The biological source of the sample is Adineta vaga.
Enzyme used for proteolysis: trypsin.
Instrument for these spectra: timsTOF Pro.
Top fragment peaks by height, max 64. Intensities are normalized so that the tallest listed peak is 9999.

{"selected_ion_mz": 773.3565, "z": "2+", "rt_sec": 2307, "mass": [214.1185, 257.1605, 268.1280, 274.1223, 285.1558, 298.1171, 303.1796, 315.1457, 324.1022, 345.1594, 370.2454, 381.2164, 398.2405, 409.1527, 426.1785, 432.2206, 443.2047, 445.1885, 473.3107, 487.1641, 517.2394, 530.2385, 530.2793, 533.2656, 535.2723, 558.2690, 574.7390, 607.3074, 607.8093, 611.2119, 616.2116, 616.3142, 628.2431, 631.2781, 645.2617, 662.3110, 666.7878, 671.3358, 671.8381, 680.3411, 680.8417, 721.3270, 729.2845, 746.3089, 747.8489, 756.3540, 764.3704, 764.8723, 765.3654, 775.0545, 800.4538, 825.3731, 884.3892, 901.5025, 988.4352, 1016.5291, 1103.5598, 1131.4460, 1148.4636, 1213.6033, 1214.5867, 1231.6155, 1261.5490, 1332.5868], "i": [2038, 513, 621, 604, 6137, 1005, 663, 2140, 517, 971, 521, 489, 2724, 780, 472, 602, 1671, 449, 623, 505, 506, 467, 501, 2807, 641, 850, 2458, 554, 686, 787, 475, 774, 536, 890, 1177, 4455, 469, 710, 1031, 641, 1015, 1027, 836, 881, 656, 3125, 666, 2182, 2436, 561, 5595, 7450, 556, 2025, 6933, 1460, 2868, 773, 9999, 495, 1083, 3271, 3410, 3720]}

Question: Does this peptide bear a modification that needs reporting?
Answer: Yes, the peptide carries carbamidomethylation on C5.

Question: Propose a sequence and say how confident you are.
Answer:
  NVAIC[+57.0215]YYETEQR [near certain]

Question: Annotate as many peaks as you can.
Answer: y2 at 303.1796, y3 at 432.2206, y4 at 533.2656, y5 at 662.3110, y6 at 825.3731, y7 at 988.4352, y8 at 1148.4636, y8^2 at 574.7390, y9 at 1261.5490, y9^2 at 631.2781, y10 at 1332.5868, y10^2 at 666.7878, b2 at 214.1185, b3 at 285.1558, b4 at 398.2405, b5 at 558.2690, b6 at 721.3270, b7 at 884.3892, y8-NH3 at 1131.4460, b3-NH3 at 268.1280, b4-NH3 at 381.2164, a3 at 257.1605, a4 at 370.2454, int. IC[+57.0215] at 274.1223, int. C[+57.0215]Y at 324.1022, int. AIC[+57.0215] at 345.1594, int. C[+57.0215]YY at 487.1641

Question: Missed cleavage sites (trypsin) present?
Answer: Missed cleavages: none.

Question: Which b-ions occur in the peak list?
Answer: b2, b3, b4, b5, b6 and b7.

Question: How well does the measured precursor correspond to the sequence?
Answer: A theoretical m/z of 773.3537 puts the error at +3.6 ppm.